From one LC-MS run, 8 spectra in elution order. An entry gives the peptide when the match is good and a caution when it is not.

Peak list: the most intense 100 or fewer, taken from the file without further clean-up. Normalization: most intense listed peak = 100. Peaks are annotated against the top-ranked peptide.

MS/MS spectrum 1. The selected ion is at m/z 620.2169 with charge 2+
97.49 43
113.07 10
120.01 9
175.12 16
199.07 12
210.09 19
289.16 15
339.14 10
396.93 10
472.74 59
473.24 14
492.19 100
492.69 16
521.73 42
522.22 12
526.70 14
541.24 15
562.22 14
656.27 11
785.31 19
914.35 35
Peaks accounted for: 175.12 (y1 +R); 289.16 (y2 +N); 541.24 (y4 +DH); 656.27 (y5 +D); 785.31 (y6 +E); 914.35 (y7 +E); 492.19 (y8-H3PO4++); 492.69 (y8-H3PO4++ M+1)
Leading candidate: ASS[+79.9663]EEDDHNR 0.95

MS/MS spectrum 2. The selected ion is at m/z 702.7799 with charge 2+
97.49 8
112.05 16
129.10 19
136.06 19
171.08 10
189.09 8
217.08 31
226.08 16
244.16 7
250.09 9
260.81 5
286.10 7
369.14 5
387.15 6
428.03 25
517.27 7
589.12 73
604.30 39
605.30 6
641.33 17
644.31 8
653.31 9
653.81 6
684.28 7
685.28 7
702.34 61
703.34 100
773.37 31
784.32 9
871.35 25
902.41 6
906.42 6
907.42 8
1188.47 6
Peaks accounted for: 244.16 (y2 +PK); 784.32 (y7); 871.35 (y8 +S); 1188.47 (y11 +STE); 217.08 (b2 +TD); 129.10 (y1-H2O); 773.37 (y8-H3PO4); 902.41 (y9-H3PO4); 286.10 (b3-H2O); 387.15 (b4-H2O); 189.09 (a2)
Leading candidate: TDSTESSGTQS[+79.9663]PK 0.70; or TDSTESS[+79.9663]GTQSPK 0.10; or TDSTESSGT[+79.9663]QSPK 0.10

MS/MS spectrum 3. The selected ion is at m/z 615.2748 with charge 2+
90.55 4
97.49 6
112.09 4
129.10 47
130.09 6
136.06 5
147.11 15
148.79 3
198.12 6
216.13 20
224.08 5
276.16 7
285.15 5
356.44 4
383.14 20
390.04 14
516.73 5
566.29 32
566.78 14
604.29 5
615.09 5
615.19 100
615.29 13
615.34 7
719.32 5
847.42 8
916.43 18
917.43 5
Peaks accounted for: 147.11 (y1 +K); 276.16 (y2 +E); 604.29 (y5 +QAE); 719.32 (y6 +D); 847.42 (y7 +K); 216.13 (b2 +SK); 383.14 (b3 +S[+79.9663]); 129.10 (y1-H2O); 130.09 (y1-NH3); 916.43 (y8-H3PO4); 198.12 (b2-H2O); 285.15 (b3-H3PO4); 566.29 (parent-H3PO4++); 566.78 (parent-H3PO4++ M+1); 917.43 (y8-H3PO4 M+1)
Leading candidate: SKS[+79.9663]KDQAEEK 0.95; or S[+79.9663]KSKDQAEEK 0.05

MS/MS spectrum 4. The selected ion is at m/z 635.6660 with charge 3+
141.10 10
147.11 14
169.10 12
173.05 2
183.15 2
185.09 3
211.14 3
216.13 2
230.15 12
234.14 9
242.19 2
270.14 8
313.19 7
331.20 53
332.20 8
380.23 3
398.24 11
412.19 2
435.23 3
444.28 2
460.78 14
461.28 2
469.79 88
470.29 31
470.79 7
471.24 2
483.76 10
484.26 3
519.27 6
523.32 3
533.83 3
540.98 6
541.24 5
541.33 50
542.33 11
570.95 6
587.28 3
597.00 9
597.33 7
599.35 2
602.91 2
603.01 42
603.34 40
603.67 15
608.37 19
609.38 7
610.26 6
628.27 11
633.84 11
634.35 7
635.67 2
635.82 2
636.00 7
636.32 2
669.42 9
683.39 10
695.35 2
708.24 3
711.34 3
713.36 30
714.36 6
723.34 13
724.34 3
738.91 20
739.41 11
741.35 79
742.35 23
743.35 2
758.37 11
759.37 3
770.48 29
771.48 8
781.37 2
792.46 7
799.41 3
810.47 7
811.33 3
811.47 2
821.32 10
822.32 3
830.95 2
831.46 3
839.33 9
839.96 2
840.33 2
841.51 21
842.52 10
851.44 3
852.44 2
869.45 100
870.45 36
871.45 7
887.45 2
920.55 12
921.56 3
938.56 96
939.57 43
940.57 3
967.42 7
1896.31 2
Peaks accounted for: 147.11 (y1 +K); 234.14 (y2 +S); 331.20 (y3 +P); 444.28 (y4 +L); 541.33 (y5 +P); 669.42 (y6 +K); 770.48 (y7 +T); 841.51 (y8 +A); 938.56 (y9 +P); 469.79 (y9++); 533.83 (y10++ +K); 839.33 (b7); 967.42 (b8 +K); 216.13 (y2-H2O); 313.19 (y3-H2O); 523.32 (y5-H2O); 920.55 (y9-H2O); 460.78 (y9-H2O++); 851.44 (y15-NH3++); 412.19 (b4-H3PO4); 628.27 (b6-H3PO4); 708.24 (b6-H2O); 741.35 (b7-H3PO4); 821.32 (b7-H2O); 869.45 (b8-H3PO4); 435.23 (b8-H3PO4++); 483.76 (b9-H3PO4++); 519.27 (b10-H3PO4++); 633.84 (b12-H3PO4++); 738.91 (b14-H3PO4++); 830.95 (b16-H3PO4++); 811.33 (a7); 603.01 (parent-H3PO4+++); 635.67 (parent+++); 141.10 (internal PA-CO); 169.10 (internal PA); 183.15 (internal PL-CO); 185.09 (internal PS); 211.14 (internal PL); 230.15 (internal TK); 242.19 (internal LK); 270.14 (internal PAT); 398.24 (internal KPAT); 608.37 (internal PATKPL); 332.20 (y3 M+1); 461.28 (y9-H2O++ M+1); 470.29 (y9++ M+1); 470.79 (y9++ M+2); 484.26 (b9-H3PO4++ M+1); 542.33 (y5 M+1); 603.34 (parent-H3PO4+++ M+1); 603.67 (parent-H3PO4+++ M+2); 609.38 (internal PATKPL M+1); 634.35 (b12-H3PO4++ M+1); 739.41 (b14-H3PO4++ M+1); 742.35 (b7-H3PO4 M+1); 771.48 (y7 M+1); 822.32 (b7-H2O M+1); 831.46 (b16-H3PO4++ M+1); 840.33 (b7 M+1); 842.52 (y8 M+1); 870.45 (b8-H3PO4 M+1); 871.45 (b8-H3PO4 M+2); 921.56 (y9-H2O M+1); 939.57 (y9 M+1); 940.57 (y9 M+2)
Leading candidate: ADS[+79.9663]RESLKPATKPLPSK 0.95

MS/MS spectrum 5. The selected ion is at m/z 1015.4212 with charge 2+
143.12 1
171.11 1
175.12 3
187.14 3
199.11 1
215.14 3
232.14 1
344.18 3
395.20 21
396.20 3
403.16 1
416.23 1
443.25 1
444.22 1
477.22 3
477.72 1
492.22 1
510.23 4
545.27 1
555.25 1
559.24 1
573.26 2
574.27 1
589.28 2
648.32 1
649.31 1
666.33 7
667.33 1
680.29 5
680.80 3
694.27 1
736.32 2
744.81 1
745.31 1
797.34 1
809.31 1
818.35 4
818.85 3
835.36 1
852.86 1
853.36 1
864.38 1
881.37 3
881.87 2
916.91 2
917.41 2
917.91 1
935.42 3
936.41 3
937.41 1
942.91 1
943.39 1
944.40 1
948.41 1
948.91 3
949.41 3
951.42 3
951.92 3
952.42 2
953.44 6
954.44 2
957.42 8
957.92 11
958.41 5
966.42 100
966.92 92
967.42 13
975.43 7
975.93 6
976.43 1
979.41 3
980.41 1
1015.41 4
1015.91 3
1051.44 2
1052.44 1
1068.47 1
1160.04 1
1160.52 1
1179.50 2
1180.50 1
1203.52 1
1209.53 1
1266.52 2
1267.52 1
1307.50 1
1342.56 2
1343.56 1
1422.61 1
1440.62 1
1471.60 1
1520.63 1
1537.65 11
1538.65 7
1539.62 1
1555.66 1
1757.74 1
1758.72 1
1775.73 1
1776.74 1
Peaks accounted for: 175.12 (y1 +R); 232.14 (y2 +G); 395.20 (y3 +Y); 510.23 (y4 +D); 666.33 (y5 +R); 953.44 (y8 +TAD); 477.22 (y8++); 680.29 (y11++ +YQD); 744.81 (y12++ +E); 818.35 (y13++ +F); 171.11 (b2 +GL); 492.22 (y4-H2O); 648.32 (y5-H2O); 649.31 (y5-NH3); 835.36 (y7-NH3); 935.42 (y8-H2O); 936.41 (y8-NH3); 1051.44 (y9-NH3); 1179.50 (y10-NH3); 1342.56 (y11-NH3); 1471.60 (y12-NH3); 852.86 (y14-H3PO4++); 881.37 (y15-H3PO4++); 444.22 (b5-H3PO4); 573.26 (b6-H3PO4); 736.32 (b7-H3PO4); 864.38 (b8-H3PO4); 979.41 (b9-H3PO4); 1266.52 (b12-H3PO4); 1422.61 (b13-H3PO4); 1537.65 (b14-H3PO4); 809.31 (b14-H2O++); 1757.74 (b16-H3PO4); 143.12 (a2); 966.42 (parent-H3PO4++); 1015.41 (parent++); 396.20 (y3 M+1); 477.72 (y8++ M+1); 574.27 (b6-H3PO4 M+1); 667.33 (y5 M+1); 680.80 (y11++ M+1); 745.31 (y12++ M+1); 818.85 (y13++ M+1); 853.36 (y14-H3PO4++ M+1); 881.87 (y15-H3PO4++ M+1); 954.44 (y8 M+1); 966.92 (parent-H3PO4++ M+1); 967.42 (parent-H3PO4++ M+2); 980.41 (b9-H3PO4 M+1); 1015.91 (parent++ M+1); 1052.44 (y9-NH3 M+1); 1180.50 (y10-NH3 M+1); 1267.52 (b12-H3PO4 M+1); 1343.56 (y11-NH3 M+1); 1538.65 (b14-H3PO4 M+1)
Leading candidate: GLGS[+79.9663]FEYQDTADRDYGR 0.99

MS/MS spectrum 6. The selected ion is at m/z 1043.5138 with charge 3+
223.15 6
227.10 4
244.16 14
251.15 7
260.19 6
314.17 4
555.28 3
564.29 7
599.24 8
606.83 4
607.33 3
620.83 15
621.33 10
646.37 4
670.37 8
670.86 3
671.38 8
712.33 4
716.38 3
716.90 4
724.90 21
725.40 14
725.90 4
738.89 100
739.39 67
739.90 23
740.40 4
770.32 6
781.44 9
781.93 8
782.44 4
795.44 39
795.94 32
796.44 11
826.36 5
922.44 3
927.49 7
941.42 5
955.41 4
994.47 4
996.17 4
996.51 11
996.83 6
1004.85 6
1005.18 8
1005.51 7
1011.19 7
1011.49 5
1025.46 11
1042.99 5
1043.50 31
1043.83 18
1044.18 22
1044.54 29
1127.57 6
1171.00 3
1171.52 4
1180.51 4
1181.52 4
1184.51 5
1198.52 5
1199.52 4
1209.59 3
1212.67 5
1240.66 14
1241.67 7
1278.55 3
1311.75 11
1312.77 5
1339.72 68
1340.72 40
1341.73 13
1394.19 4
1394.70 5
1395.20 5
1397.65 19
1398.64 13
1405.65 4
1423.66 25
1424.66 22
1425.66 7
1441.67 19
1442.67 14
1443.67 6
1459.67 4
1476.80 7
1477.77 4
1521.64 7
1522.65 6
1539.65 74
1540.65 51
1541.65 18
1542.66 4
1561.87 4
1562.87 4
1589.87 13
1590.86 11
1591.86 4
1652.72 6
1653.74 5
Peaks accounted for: 244.16 (y2 +PK); 599.24 (y5 +STS[+79.9663]); 712.33 (y6 +I); 826.36 (y7 +N); 955.41 (y8 +E); 1184.51 (y10 +TQ); 1539.65 (y13 +PEE); 770.32 (y13++); 1652.72 (y14 +I); 671.38 (b6); 1127.57 (b11); 564.29 (b11++); 1240.66 (b12 +L); 620.83 (b12++); 1339.72 (b13 +V); 670.37 (b13++); 738.89 (b14++ +H); 1589.87 (b15 +I); 795.44 (b15++); 1441.67 (y13-H3PO4); 1521.64 (y13-H2O); 555.28 (b11-H2O++); 1394.19 (b26-H3PO4++); 1212.67 (a12); 1561.87 (a15); 1043.50 (parent+++); 223.15 (internal HI-CO); 227.10 (internal PE); 251.15 (internal HI); 621.33 (b12++ M+1); 670.86 (b13++ M+1); 739.39 (b14++ M+1); 739.90 (b14++ M+2); 740.40 (b14++ M+3); 795.94 (b15++ M+1); 796.44 (b15++ M+2); 1043.83 (parent+++ M+1); 1241.67 (b12 M+1); 1340.72 (b13 M+1); 1341.73 (b13 M+2); 1394.70 (b26-H3PO4++ M+1); 1395.20 (b26-H3PO4++ M+2); 1442.67 (y13-H3PO4 M+1); 1443.67 (y13-H3PO4 M+2); 1522.65 (y13-H2O M+1); 1540.65 (y13 M+1); 1541.65 (y13 M+2); 1542.66 (y13 M+3); 1562.87 (a15 M+1); 1590.86 (b15 M+1); 1591.86 (b15 M+2)
Leading candidate: VSIQSRPGSSQLVHIPEETQENISTS[+79.9663]PK 0.85; or VSIQSRPGSSQLVHIPEETQENIS[+79.9663]TSPK 0.10

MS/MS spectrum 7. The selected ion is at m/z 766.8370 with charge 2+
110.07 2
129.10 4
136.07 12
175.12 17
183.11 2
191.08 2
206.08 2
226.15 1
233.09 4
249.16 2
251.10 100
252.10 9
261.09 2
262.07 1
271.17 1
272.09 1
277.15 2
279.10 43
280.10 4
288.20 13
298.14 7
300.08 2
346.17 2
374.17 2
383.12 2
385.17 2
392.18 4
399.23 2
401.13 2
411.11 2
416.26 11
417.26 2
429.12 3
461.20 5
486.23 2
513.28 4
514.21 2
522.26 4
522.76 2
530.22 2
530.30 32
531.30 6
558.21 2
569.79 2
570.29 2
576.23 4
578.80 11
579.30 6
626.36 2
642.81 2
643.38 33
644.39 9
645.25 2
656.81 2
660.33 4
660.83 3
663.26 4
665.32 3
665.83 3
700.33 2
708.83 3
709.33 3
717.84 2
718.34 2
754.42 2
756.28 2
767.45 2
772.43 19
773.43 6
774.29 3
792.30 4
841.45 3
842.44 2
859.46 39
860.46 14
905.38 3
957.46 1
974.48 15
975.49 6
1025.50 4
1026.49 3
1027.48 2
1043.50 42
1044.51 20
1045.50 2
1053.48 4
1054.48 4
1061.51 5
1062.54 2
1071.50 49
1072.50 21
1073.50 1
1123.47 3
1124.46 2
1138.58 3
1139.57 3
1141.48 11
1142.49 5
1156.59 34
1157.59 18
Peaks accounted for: 175.12 (y1 +R); 288.20 (y2 +L); 416.26 (y3 +Q); 530.30 (y4 +N); 643.38 (y5 +L); 772.43 (y6 +E); 859.46 (y7 +S); 974.48 (y8 +D); 1141.48 (y9 +S[+79.9663]); 279.10 (b2 +DY); 392.18 (b3 +L); 271.17 (y2-NH3); 399.23 (y3-NH3); 513.28 (y4-NH3); 626.36 (y5-NH3); 754.42 (y6-H2O); 841.45 (y7-H2O); 957.46 (y8-NH3); 1043.50 (y9-H3PO4); 1123.47 (y9-H2O); 522.26 (y9-H3PO4++); 1156.59 (y10-H3PO4); 578.80 (y10-H3PO4++); 660.33 (y11-H3PO4++); 261.09 (b2-H2O); 374.17 (b3-H2O); 461.20 (b4-H3PO4); 576.23 (b5-H3PO4); 663.26 (b6-H3PO4); 792.30 (b7-H3PO4); 905.38 (b8-H3PO4); 251.10 (a2); 717.84 (parent-H3PO4++); 249.16 (internal YL-CO); 277.15 (internal YL); 136.07 (Imm-Y); 252.10 (a2 M+1); 280.10 (b2 M+1); 417.26 (y3 M+1); 522.76 (y9-H3PO4++ M+1); 531.30 (y4 M+1); 579.30 (y10-H3PO4++ M+1); 644.39 (y5 M+1); 718.34 (parent-H3PO4++ M+1); 773.43 (y6 M+1); 860.46 (y7 M+1); 975.49 (y8 M+1); 1044.51 (y9-H3PO4 M+1); 1045.50 (y9-H3PO4 M+2); 1124.46 (y9-H2O M+1); 1142.49 (y9 M+1); 1157.59 (y10-H3PO4 M+1)
Leading candidate: DYLS[+79.9663]DSELNQLR 0.99

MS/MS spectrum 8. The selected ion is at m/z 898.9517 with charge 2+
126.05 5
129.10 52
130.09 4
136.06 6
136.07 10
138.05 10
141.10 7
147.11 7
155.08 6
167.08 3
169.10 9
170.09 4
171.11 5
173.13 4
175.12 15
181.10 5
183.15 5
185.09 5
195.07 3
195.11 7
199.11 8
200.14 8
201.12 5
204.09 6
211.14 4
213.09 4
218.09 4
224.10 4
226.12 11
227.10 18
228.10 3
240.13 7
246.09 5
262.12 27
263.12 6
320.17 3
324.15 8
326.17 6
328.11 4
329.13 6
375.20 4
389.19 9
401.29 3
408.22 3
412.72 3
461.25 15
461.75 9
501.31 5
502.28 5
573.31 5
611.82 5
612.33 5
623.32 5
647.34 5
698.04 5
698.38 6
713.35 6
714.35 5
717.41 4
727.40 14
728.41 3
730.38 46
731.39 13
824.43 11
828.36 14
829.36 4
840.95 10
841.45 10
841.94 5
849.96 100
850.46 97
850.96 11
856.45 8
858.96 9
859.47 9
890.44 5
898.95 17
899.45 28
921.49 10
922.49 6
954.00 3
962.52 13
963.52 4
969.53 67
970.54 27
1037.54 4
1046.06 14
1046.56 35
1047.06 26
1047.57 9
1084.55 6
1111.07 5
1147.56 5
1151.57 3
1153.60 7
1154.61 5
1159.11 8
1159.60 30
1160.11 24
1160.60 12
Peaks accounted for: 175.12 (y1 +R); 401.29 (y3 +LL); 969.53 (y9); 1084.55 (y10 +D); 320.17 (b2 +RY); 713.35 (b5 +S[+79.9663]LI); 828.36 (b6 +D); 389.19 (b3-H3PO4); 502.28 (b4-H3PO4); 730.38 (b6-H3PO4); 849.96 (parent-H3PO4++); 890.44 (parent-NH3++); 898.95 (parent++); 326.17 (internal IDP); 136.07 (Imm-Y); 714.35 (b5 M+1); 731.39 (b6-H3PO4 M+1); 829.36 (b6 M+1); 850.46 (parent-H3PO4++ M+1); 850.96 (parent-H3PO4++ M+2); 899.45 (parent++ M+1); 970.54 (y9 M+1)
Leading candidate: RYS[+79.9663]LIDPSSAPELLR 0.99

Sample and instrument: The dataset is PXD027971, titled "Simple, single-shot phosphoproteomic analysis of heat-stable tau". Species listed for the study: Macaca mulatta and Rattus norvegicus. The study develops an antibody-free, single-shot LC-MS/MS method to profile phosphorylation across the whole heat-stable tau protein, first in young versus aged rat frontal cortex and then in rhesus macaque prefrontal cortex. Macaques of different ages, young (<18 years) and aged (>18 years), including an aged animal with known low tau phosphorylation, were analysed. Each sample was run as total lysate and after TiO2 phosphopeptide enrichment, using either DTT or TCEP reduction. The digestion used trypsin. Instrument: Q Exactive.